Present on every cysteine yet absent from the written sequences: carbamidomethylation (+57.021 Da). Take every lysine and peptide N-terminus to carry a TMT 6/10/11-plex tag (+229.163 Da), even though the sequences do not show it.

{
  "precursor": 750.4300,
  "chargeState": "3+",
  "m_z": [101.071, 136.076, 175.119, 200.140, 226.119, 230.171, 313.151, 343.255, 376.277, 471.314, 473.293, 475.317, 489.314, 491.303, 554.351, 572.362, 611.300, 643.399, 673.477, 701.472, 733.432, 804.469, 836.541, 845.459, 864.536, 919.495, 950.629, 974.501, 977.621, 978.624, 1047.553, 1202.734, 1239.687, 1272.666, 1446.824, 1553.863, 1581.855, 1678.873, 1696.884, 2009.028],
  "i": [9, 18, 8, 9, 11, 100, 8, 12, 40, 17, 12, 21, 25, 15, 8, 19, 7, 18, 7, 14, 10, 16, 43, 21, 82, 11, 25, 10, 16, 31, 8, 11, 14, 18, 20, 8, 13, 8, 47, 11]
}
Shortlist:
#1 NKYIPQQDALEDK, very strong
Calculated mass: 2248.2672 Da; Precursor error: +0.4 ppm; Explained intensity: 58%; Backbone bonds with an ion: 9 of 12; Protein: FERM, ARHGEF and pleckstrin domain-containing protein 1 (FARP1, Q9Y4F1); Organism: Homo sapiens; Residues the ladder does not order: N1-K2, P5-Q6, L10-E11
Peak identities: 101.071: immonium Q, 136.076: immonium Y, 226.119: int. PQ, 230.171: intact tag, 376.277: y1, 473.293: y2-H2O, 489.314: b4^2, 491.303: y2, 673.477: a2, 701.472: b2, 733.432: y4, 804.469: y5, 836.541: a3, 864.536: b3, 919.495: y6, 977.621: b4, 1047.553: y7, 1202.734: b6, 1272.666: y9

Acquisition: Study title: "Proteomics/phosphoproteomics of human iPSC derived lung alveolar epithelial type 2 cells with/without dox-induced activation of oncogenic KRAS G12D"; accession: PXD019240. The sample comes from Homo sapiens. Recorded for this sample: strain: iPSC line with NKX2-1 GFP and SFTPC tdTomato reporters; material: iPSC-derived alveolar epithelial type 2 cells; genotype: doxycycline-inducible KRAS G12D in AAVS1; extract: whole proteome; tmt mix: doxycycline vs vehicle. The digestion used trypsin. Spectrometer: Q Exactive HF-X. The software merged each recognised isotope cluster into one peak at charge 1.